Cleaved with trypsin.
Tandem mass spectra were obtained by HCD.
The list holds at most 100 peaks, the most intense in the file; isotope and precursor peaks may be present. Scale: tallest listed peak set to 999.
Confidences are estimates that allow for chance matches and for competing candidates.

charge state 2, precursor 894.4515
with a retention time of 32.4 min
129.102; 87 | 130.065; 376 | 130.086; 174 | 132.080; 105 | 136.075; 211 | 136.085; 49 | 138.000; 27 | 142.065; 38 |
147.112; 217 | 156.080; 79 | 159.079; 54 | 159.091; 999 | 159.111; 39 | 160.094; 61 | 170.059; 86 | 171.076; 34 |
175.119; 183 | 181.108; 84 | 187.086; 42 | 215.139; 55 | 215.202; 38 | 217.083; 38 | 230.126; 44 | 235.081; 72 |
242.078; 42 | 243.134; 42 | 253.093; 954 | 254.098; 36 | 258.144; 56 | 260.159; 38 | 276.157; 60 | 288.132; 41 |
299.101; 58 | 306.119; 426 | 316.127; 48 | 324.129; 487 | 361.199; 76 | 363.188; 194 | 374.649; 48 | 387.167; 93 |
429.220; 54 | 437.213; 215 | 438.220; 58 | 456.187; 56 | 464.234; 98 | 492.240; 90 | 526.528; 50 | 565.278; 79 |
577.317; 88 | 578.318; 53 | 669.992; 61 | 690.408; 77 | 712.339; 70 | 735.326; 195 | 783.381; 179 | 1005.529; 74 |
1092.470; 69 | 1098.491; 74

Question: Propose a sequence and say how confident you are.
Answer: HDAIQFAWELLTSEK
Est. probability: 0.99
Runners-up: -

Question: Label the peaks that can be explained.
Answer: 147.11 [y1] | 276.16 [y2] | 363.19 [y3] | 464.23 [y4] | 577.32 [y5] | 690.41 [y6] | 1005.53 [y8] | 253.09 [b2] | 324.13 [b3] | 437.21 [b4] | 565.28 [b5] | 712.34 [b6] | 783.38 [b7] | 1098.49 [b9] | 129.10 [y1-H2O] | 130.09 [y1-NH3] | 258.14 [y2-H2O] | 235.08 [b2-H2O] | 306.12 [b3-H2O] | 215.14 [internal LT] | 217.08 [internal SE] | 243.13 [internal EL] | 288.13 [internal WE-CO] | 316.13 [internal WE] | 387.17 [internal AWE] | 159.09 [imm W] | 160.09 [imm W isotope] | 254.10 [b2 isotope] | 438.22 [b4 isotope] | 578.32 [y5 isotope]

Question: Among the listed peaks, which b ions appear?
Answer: b2, b3, b4, b5, b6, b7 and b9.

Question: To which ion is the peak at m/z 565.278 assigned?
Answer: It is b5 at m/z 565.278: the first 5 residues (HDAIQ), charge 1+.

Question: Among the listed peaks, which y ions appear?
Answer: y1, y2, y3, y4, y5, y6 and y8.